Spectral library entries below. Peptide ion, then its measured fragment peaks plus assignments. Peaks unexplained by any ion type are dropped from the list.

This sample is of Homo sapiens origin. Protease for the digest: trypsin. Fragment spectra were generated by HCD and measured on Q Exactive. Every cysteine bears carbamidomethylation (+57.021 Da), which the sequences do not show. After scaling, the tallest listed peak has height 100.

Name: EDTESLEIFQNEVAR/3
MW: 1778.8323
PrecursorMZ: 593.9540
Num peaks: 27
173.129 11 SL-CO internal
175.119 21 y1
201.123 8 SL internal
227.066 6 b2-H2O
231.096 8 TE internal
243.132 8 LE internal
246.156 10 y2
276.132 8 FQ internal
312.156 6 ESL-H2O internal
318.130 9 a3
328.114 7 b3-H2O
330.167 9 ESL internal
345.226 35 y3
457.156 8 b4-H2O
474.269 22 y4
544.194 7 b5-H2O
588.311 100 y5
657.271 10 b6-H2O
699.343 39 y6-NH3
716.367 68 y6
786.319 22 b7-H2O
804.320 12 b7
845.436 29 y7-H2O
863.437 93 y7
958.517 13 y8-H2O
976.516 13 y8
1105.563 11 y9
Match probability: 0.99

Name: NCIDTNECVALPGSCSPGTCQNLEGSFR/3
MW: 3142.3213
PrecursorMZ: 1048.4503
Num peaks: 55
133.042 1 immonium C(cam)
155.082 3 PG internal
175.119 4 y1
242.113 5 PGS internal
248.069 1 SC internal
275.080 7 b2
322.186 4 y2
331.144 2 CVA internal
388.164 4 b3
402.142 5 PGSC internal
409.218 3 y3
466.240 17 y4
489.175 8 PGSCS internal
503.191 4 b4
504.184 2 TCQN internal
595.283 10 y5
604.240 4 b5
674.310 2 y12-H2O^2
674.805 3 y12-NH3^2
683.314 24 y12^2
708.367 4 y6
718.287 2 b6
726.830 6 y13^2
822.408 6 y7
829.318 1 b7-H2O
830.303 3 b7-NH3
847.324 6 b7
918.392 10 y17-H2O^2
918.892 13 y17-NH3^2
927.398 100 y17^2
950.469 5 y8
983.941 12 y18^2
990.335 2 b8-NH3
1007.356 4 b8
1089.396 2 b9-NH3
1106.421 3 b9
1110.498 8 y9
1159.447 2 b10-H2O
1160.435 5 b10-NH3
1177.462 8 b10
1211.540 3 y10
1268.569 6 y11
1272.539 2 b11-H2O
1273.520 4 b11-NH3
1290.549 5 b11
1347.613 2 y12-H2O
1348.608 3 y12-H2O iso1
1365.620 42 y12
1452.655 10 y13
1612.681 4 y14
1699.710 2 y15
1756.733 3 y16
1835.775 2 y17-H2O
1836.764 2 y17-NH3
1853.787 15 y17
Match probability: 0.99

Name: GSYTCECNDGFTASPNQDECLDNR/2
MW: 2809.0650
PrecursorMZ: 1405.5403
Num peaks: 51
136.075 6 immonium Y
175.119 13 y1
262.084 6 TC internal
265.117 2 YT internal
272.135 7 y2-NH3
289.161 53 y2
290.080 6 CE internal
290.111 3 b3-H2O
404.188 14 y3
409.171 2 b4
450.111 5 CEC internal
517.273 7 y4
554.193 2 YTCE internal
564.155 2 CECN internal
677.306 21 y5
680.229 3 b6-H2O
698.244 2 b6
788.337 2 y6-H2O
806.348 21 y6
840.266 2 b7-H2O
921.371 17 y7
1032.402 4 y8-NH3
1049.434 8 y8
1069.331 2 b9-H2O
1070.332 3 b9-H2O iso1
1087.349 8 b9
1127.339 3 b10-NH3
1163.464 4 y9
1243.501 10 y10-NH3
1260.527 100 y10
1273.418 2 b11-H2O
1274.421 3 b11-H2O iso1
1291.433 2 b11
1292.436 3 b11 iso1
1329.539 2 y11-H2O
1330.537 7 y11-NH3
1347.558 63 y11
1375.452 2 b12-NH3
1392.479 2 b12
1401.562 5 y12-NH3
1418.604 25 y12
1419.599 33 y12 iso1
1502.625 7 y13-NH3
1519.642 32 y13
1520.652 40 y13 iso1
1532.541 2 b14-H2O
1666.697 6 y14
1706.713 5 y15-NH3
1723.732 18 y15
1724.739 27 y15 iso1
1952.790 4 y17
Match probability: 0.99